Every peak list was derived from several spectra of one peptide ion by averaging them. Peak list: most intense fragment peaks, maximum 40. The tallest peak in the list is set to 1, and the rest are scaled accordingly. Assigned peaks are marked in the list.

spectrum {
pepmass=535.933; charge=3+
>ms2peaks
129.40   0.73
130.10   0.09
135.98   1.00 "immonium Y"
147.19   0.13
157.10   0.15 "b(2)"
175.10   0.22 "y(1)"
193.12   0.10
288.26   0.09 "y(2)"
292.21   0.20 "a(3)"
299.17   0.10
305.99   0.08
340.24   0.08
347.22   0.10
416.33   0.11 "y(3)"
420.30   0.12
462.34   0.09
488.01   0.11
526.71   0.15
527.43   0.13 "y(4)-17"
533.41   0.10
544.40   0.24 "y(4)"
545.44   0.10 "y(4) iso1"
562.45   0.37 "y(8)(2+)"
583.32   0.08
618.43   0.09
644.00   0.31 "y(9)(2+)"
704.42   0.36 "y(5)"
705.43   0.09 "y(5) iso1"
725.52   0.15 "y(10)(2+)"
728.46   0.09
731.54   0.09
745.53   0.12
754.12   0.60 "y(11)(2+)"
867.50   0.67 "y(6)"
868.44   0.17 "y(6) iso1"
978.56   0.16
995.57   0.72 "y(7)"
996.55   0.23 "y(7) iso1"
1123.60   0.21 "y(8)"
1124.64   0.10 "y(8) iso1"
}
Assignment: VGYYKQYC[Carbamidomethyl]QQLR
Est. probability: 99%
Could also be: none
Elemental formula: C72H108N20O20S; Share of listed intensity explained: 70%; Backbone bonds with an ion: 11 of 11; Protein match: Endochitinase A (CHIA, P29022); Protein positions: 260-271; Taxon: Zea mays; Stretches of unproven order: none

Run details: Taxon: Zea mays. Which fragmentation method? HCD. Fragments were measured at unit resolution, so match them within 0.5 m/z.